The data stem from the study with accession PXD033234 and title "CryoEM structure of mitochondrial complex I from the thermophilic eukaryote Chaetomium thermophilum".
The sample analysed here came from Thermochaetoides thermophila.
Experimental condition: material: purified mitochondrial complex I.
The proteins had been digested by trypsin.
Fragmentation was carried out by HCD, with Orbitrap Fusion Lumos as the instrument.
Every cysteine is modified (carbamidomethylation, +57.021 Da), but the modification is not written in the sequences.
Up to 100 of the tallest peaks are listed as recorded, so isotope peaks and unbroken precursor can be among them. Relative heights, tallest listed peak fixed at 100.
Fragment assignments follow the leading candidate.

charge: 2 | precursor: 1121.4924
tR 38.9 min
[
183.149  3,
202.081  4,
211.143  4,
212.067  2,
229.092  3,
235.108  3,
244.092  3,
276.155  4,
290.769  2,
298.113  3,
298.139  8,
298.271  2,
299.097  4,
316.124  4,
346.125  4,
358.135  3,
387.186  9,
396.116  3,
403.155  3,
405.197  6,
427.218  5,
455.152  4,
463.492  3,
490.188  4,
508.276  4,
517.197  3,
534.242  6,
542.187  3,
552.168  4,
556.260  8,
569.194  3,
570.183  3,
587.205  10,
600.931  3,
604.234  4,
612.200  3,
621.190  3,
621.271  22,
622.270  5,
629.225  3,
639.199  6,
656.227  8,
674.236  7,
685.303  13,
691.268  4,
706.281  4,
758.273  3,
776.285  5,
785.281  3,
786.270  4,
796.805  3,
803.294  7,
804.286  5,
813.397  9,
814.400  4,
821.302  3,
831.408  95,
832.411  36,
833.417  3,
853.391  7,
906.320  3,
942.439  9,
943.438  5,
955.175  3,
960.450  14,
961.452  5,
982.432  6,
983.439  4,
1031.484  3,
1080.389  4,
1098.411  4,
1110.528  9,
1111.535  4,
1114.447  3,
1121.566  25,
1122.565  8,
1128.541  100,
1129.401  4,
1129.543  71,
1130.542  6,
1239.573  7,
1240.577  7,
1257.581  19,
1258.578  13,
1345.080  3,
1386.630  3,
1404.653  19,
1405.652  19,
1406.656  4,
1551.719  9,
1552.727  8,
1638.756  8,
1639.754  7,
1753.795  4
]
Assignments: 183.149 -> int(PL-28); 202.081 -> int(SN); 211.143 -> int(PL); 229.092 -> int(NN); 235.108 -> int(SF); 244.092 -> b3-18; 276.155 -> y2; 298.113 -> int(SNN-18); 298.139 -> int(EPA); 316.124 -> int(SNN); 346.125 -> int(SEE); 358.135 -> b4-18; 387.186 -> y3-18; 403.155 -> int(SSNN); 405.197 -> y3; 427.218 -> int(EPLS); 490.188 -> b5; 508.276 -> int(PAEPL); 534.242 -> y4; 556.260 -> y10-17(2+); 587.205 -> b6-17; 604.234 -> b6; 621.271 -> y5; 622.270 -> y5 13C; 674.236 -> b7-17; 685.303 -> int(PLSEEE); 691.268 -> b7; 813.397 -> y7-18; 814.400 -> y7-18 13C; 821.302 -> b8-17; 831.408 -> y7; 832.411 -> y7 13C; 833.417 -> y7 13C2; 942.439 -> y8-18; 943.438 -> y8-18 13C; 960.450 -> y8; 961.452 -> y8 13C; 982.432 -> y17-17(2+); 1031.484 -> y9; 1110.528 -> y10-18; 1111.535 -> y10-18 13C; 1114.447 -> b10; 1128.541 -> y10; 1129.543 -> y10 13C; 1130.542 -> y10 13C2; 1239.573 -> y11-18; 1240.577 -> y11-18 13C; 1257.581 -> y11; 1258.578 -> y11 13C; 1386.630 -> y12-18; 1404.653 -> y12; 1405.652 -> y12 13C; 1406.656 -> y12 13C2; 1551.719 -> y13; 1552.727 -> y13 13C; 1638.756 -> y14; 1639.754 -> y14 13C
Plausible peptides:
1. SSSNNNSFFEPAEPLSEEEK [0.99]
Modifications: none; Precursor mass error: -0.3 ppm; Share of listed intensity explained: 80%; Cleavages seen: 13 of 19; Source protein: Lon protease homolog, mitochondrial (PIM1, G0S8D7); Protein positions: 74-93; Observed mass: 2240.970 Da; Residues the ladder does not order: S1-N5, P14-L15, E19-K20